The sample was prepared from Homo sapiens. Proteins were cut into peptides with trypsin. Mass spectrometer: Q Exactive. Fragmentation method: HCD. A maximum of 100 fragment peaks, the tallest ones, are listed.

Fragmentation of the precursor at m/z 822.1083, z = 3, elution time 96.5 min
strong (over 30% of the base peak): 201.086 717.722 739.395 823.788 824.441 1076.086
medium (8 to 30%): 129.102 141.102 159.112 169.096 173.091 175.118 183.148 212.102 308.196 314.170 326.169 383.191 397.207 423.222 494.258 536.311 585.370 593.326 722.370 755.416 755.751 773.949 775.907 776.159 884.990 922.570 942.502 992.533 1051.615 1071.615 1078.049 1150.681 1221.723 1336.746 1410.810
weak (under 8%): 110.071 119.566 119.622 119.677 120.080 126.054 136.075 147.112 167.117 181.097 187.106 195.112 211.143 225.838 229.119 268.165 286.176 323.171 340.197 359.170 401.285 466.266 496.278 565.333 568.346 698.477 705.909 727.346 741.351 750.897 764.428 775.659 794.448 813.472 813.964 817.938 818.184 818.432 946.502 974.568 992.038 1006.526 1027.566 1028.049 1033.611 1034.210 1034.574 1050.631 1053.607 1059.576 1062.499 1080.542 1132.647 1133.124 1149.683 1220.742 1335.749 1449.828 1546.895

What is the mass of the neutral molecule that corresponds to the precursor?
Take the m/z, subtract 1.00728, multiply what remains by 3, and you get 2463.303 Da.

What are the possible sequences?
AEIPAVDPNFPNKPPLTFDIIR
Est. probability: 0.99

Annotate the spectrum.
* 120.080 = F immonium
* 173.091 = a2
* 175.118 = y1
* 201.086 = b2
* 268.165 = int(PAV)
* 286.176 = a3
* 308.196 = int(PPL)
* 314.170 = b3
* 340.197 = int(PNK)
* 359.170 = int(PNF)
* 383.191 = int(PAVD)
* 401.285 = y3
* 536.311 = y9++
* 705.909 = y12++
* 717.722 = y19+++
* 755.416 = y20+++
* 755.751 = y20+++ iso1
* 764.428 = y6
* 884.990 = y15++
* 942.502 = y16++
* 974.568 = y8
* 992.038 = y17++
* 992.533 = y17++ iso1
* 1027.566 = y18++
* 1053.607 = y9-H2O
* 1071.615 = y9
* 1076.086 = y19++
* 1080.542 = b20-NH3++
* 1410.810 = y12